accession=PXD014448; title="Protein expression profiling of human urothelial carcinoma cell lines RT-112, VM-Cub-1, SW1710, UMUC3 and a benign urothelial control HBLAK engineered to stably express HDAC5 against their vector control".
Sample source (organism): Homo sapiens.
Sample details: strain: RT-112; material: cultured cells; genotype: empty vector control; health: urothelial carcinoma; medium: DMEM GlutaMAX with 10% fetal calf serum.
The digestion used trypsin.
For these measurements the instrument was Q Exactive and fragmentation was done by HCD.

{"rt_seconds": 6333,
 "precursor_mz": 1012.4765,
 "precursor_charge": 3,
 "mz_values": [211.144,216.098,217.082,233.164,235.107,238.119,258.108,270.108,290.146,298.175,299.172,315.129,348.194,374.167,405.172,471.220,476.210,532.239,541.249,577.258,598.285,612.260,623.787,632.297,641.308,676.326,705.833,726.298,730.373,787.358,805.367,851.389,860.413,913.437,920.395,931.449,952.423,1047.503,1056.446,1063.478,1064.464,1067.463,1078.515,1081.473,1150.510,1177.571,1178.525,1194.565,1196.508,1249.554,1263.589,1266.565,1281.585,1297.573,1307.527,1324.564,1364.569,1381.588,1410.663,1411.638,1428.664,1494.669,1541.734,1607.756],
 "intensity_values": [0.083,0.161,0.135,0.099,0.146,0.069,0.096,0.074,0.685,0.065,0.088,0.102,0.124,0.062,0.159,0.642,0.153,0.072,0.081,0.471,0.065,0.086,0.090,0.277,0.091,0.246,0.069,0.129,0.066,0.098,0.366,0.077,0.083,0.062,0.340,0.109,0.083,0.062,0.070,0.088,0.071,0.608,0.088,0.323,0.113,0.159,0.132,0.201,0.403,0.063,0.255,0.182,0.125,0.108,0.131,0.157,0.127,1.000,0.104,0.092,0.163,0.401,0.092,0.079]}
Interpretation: SESTFK[+57.0215]NTEISFILGQEFDEVTADDR (moderate, 65%); else [+57.0215]-SESTFKNTEISFILGQEFDEVTADDR (very weak, 5%)
Neutral mass: 3034.408 Da
Annotated peaks under the best match: 216.098 = int. NT | 217.082 = b2 | 235.107 = int. SF | 258.108 = int. QE | 290.146 = y2 | 299.172 = int. LGQ | 315.129 = int. GQE | 348.194 = int. ISF | 405.172 = y3 | 476.210 = y4 | 532.239 = b9-H2O++ | 541.249 = b9++ | 577.258 = y5 | 632.297 = b11-H2O++ | 641.308 = b11++ | 676.326 = y6 | 705.833 = b12-H2O++ | 787.358 = y7-H2O | 805.367 = y7 | 851.389 = b7 | 920.395 = y8 | 1063.478 = b9-H2O | 1067.463 = y9 | 1081.473 = b9 | 1194.565 = b10 | 1196.508 = y10 | 1263.589 = b11-H2O | 1281.585 = b11 | 1307.527 = y11-NH3 | 1324.564 = y11 | 1364.569 = y12-NH3 | 1381.588 = y12 | 1410.663 = b12-H2O | 1411.638 = b12-NH3 | 1428.664 = b12 | 1494.669 = y13 | 1541.734 = b13 | 1607.756 = y14